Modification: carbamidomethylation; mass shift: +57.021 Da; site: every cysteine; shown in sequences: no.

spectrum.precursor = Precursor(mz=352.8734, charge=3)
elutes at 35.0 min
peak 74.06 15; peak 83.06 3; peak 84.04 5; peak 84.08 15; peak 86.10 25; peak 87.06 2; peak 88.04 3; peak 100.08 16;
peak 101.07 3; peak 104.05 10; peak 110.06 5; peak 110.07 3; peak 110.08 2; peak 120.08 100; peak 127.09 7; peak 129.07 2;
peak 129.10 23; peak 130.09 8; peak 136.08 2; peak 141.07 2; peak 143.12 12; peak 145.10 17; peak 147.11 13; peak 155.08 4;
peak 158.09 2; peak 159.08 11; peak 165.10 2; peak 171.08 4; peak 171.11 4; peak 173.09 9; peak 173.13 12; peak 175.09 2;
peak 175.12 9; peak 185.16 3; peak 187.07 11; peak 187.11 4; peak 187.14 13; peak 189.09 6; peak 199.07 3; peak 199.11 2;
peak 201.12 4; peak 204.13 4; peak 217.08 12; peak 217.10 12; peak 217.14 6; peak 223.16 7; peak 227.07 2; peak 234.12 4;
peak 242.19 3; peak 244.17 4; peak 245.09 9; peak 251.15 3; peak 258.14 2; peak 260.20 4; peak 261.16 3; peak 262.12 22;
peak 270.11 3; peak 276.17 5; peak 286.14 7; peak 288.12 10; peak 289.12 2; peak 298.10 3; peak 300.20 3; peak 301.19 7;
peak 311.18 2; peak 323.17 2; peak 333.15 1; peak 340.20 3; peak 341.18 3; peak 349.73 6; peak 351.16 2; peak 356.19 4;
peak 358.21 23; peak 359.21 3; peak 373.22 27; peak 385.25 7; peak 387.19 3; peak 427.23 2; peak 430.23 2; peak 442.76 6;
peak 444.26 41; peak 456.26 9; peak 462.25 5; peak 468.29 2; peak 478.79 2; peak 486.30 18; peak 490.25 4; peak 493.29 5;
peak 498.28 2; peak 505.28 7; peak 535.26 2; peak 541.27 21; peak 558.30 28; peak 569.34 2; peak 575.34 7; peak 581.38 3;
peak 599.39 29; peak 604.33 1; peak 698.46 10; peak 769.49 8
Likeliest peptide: ATDAVIKGPGK
Estimated confidence: 0.99
Modifications: none
Calculated monoisotopic mass: 1055.5975 Da
Precursor error: +0.8 ppm
Bond coverage: 10 of 10
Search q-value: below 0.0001
From protein: Cytosolic isocitrate dehydrogenase [NADP] (CICDH, Q9SRZ6)
Position in protein: 143-153
Measured neutral mass: 1055.598 Da
Stretches of unproven order: none
Annotation:
74.06,y1²⁺
84.08,imm(K-NH3)
86.10,imm(L/I)
88.04,imm(D)
129.10,y1-H2O
130.09,y1-NH3
145.10,a2
147.11,y1
155.08,b2-H2O
173.09,b2
204.13,y2
270.11,b3-H2O
286.14,int. DAV
288.12,b3
300.20,y6²⁺
301.19,y3
340.20,y4-H2O
341.18,y4-NH3
349.73,y7²⁺
358.21,y4
385.25,y8²⁺
387.19,int. TDAV
442.76,y9²⁺
486.30,y5
493.29,y10²⁺
599.39,y6
698.46,y7
769.49,y8

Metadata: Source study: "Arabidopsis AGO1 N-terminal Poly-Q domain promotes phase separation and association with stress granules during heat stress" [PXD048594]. Species of origin: Arabidopsis thaliana. Sample conditions: material: seedlings, GFP immunoprecipitate. Proteins were subjected to digestion with trypsin. Acquired on Q Exactive Plus.